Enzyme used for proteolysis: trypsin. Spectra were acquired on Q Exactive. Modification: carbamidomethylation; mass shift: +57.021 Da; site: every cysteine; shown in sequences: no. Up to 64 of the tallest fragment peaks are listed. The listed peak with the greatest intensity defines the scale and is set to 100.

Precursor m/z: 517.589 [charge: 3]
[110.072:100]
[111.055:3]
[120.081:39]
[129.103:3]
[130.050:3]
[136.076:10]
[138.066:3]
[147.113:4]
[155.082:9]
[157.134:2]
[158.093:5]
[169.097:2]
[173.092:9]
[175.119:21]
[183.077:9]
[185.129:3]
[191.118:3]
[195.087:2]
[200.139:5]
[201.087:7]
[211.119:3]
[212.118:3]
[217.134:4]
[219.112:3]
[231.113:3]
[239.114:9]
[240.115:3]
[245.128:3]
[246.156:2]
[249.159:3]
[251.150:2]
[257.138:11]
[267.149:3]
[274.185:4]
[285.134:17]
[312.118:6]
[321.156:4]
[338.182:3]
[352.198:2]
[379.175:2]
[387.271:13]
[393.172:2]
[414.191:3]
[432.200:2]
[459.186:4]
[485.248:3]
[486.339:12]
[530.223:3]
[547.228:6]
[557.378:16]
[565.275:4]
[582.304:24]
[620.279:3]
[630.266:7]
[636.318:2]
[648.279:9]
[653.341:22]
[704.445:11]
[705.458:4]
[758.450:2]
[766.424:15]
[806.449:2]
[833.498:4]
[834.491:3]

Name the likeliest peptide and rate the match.
HFFDTHLAPFYR (confident, 99%)

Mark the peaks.
ion	m/z
imm(H)	110.072
imm(F)	120.081
imm(Y)	136.076
int(LA-CO)	157.134
y1-NH3	158.093
int(AP)	169.097
y1	175.119
int(LA)	185.129
int(TH-CO)	211.119
int(PF-CO)	217.134
int(TH)	239.114
int(TH)+i	240.115
int(PF)	245.128
int(HL)	251.150
a2	257.138
b2	285.134
y2-NH3	321.156
y2	338.182
int(THL)	352.198
b6^2	393.172
b3-H2O	414.191
b3	432.200
y3	485.248
b4	547.228
y4-NH3	565.275
y4	582.304
a5	620.279
b5-H2O	630.266
y5-NH3	636.318
b5	648.279
y5	653.341
y6	766.424

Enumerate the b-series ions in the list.
b2, b3, b4, b5 and b6.